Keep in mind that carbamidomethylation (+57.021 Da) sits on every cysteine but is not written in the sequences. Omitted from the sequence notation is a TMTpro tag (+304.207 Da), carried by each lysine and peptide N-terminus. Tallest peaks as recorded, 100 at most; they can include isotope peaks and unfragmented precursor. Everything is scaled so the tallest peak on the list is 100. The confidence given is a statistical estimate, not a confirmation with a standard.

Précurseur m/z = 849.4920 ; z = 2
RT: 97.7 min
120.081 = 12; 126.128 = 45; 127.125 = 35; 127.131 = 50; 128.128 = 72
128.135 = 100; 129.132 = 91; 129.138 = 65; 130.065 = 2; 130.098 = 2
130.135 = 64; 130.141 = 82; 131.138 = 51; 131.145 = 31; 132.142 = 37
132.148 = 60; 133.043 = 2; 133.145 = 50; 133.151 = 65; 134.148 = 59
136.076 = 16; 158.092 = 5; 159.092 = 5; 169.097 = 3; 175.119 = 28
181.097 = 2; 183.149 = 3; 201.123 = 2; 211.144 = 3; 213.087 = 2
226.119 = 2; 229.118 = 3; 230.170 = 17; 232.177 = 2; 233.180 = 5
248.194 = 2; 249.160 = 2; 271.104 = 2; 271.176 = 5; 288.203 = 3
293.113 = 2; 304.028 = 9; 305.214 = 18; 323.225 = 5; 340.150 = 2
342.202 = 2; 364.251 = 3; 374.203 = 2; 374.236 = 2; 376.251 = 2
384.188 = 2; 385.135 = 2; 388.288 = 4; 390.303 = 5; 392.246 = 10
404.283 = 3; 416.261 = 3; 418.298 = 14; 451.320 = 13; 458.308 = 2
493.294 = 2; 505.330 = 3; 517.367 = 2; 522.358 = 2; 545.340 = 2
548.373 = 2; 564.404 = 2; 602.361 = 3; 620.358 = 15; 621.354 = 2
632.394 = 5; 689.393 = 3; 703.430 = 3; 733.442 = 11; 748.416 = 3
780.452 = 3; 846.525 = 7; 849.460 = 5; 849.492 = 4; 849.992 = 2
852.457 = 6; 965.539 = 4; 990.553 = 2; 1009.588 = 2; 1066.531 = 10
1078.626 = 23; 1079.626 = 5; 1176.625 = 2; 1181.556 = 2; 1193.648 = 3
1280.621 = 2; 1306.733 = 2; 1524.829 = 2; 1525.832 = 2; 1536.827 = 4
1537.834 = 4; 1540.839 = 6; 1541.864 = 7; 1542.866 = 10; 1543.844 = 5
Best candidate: SLDILYSGSGILR
Est. probability: 99%
Elemental formula: C70[13C]7H129N17[15N]2O23 | Monoisotopic mass: 1696.9684 Da | Mass error: +0.6 ppm | Matched intensity: 83% | Bond coverage: 11 of 12 | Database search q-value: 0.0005 | From protein: Microsomal triglyceride transfer protein large subunit (Mttp, D4A1W8) | Protein positions: 632-644 | Precursor neutral mass: 1696.969 Da | Termini: one end was not made by the enzyme | Residues the ladder does not order: G10-I11
Marked peaks: 126.128 reporter, 127.125 reporter, 127.131 reporter, 128.128 reporter, 128.135 reporter, 129.132 reporter, 129.138 reporter, 130.135 reporter, 130.141 reporter, 131.138 reporter, 131.145 reporter, 132.142 reporter, 132.148 reporter, 133.145 reporter, 133.151 reporter, 134.148 reporter, 136.076 Imm-Y, 158.092 y1-NH3, 175.119 y1, 271.176 y2-NH3, 288.203 y2, 305.214 whole tag, 342.202 internal LDI, 364.251 a1, 392.246 b1, 458.308 y4, 505.330 b2, 545.340 y5, 602.361 y6, 620.358 b3, 689.393 y7, 733.442 b4, 846.525 b5, 849.492 p^2, 849.992 p^2 M+1, 852.457 y8, 965.539 y9, 1009.588 b6, 1078.626 y10, 1079.626 y10 M+1, 1176.625 y11-NH3, 1193.648 y11, 1306.733 y12

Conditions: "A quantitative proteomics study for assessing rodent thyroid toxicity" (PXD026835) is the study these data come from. Source organism: Rattus norvegicus. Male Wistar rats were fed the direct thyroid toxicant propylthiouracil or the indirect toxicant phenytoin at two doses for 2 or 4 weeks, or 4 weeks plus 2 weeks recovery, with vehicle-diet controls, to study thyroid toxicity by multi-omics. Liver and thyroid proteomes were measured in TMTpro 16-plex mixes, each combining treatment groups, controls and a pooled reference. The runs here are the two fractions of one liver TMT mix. Sample conditions: strain: Wistar (RjHan:WI), male; material: liver; fraction: 1. The proteins had been digested by trypsin. MS instrument: Q Exactive HF | fragmentation: HCD.